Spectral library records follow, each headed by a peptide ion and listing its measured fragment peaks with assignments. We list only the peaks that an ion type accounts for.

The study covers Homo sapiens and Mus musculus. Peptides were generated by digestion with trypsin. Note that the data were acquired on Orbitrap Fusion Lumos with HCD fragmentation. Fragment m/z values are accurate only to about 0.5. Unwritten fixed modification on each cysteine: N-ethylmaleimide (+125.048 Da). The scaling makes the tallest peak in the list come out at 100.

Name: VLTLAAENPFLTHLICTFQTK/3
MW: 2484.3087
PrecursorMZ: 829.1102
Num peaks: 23
185.2 100 a2
213.2 77 b2
248.2 31 y2
286.2 20 a3
296.2 43 b3-H2O
314.2 50 b3
359.2 21 y3-NH3
409.2 19 b4-H2O
823.5 25 prec-H2O+++
837.5 64 y13++
852.4 34 y6
886.2 28 y14-NH3++
894.9 35 y14++
959.2 55 y15++
965.5 53 y7
994.7 69 y16++
1021.5 18 y17-NH3++ or y17-H2O++
1030.3 92 y17++
1078.5 39 y8
1215.6 46 y9
1316.7 38 y10
1673.9 28 y13
1674.9 27 y13 isotope
How sure: 99%

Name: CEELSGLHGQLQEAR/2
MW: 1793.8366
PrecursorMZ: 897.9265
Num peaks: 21
175.2 28 y1
246.2 34 y2
375.3 24 y3
469.6 39 y8++
487.2 70 b3
488.1 25 b3 isotope
598.3 26 y5-H2O or y11++
600.3 30 b4
655.1 37 y12++
726.4 29 y6-H2O or b6-H2O
744.3 31 b6
801.4 88 y7
802.4 39 y7 isotope
889.2 59 prec-H2O++
938.5 100 y8
939.5 45 y8 isotope
1108.6 32 y10
1109.6 25 y10 isotope
1179.6 22 b10
1195.7 37 y11
1196.7 29 y11 isotope
How sure: 99%

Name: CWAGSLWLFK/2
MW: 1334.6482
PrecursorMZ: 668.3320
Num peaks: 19
120.1 12 F immonium
129.2 14 y1-H2O
130.1 45 y1-NH3
147.2 27 y1
159.1 13 W immonium
294.2 60 y2
387.3 39 a2
407.3 42 y3
415.2 26 b2
416.2 9 b2 isotope
486.2 22 b3
543.2 14 b4
593.4 28 y4
706.4 19 y5
793.4 19 y6
850.5 100 y7
851.5 50 y7 isotope
921.5 100 y8
922.5 48 y8 isotope
How sure: 99%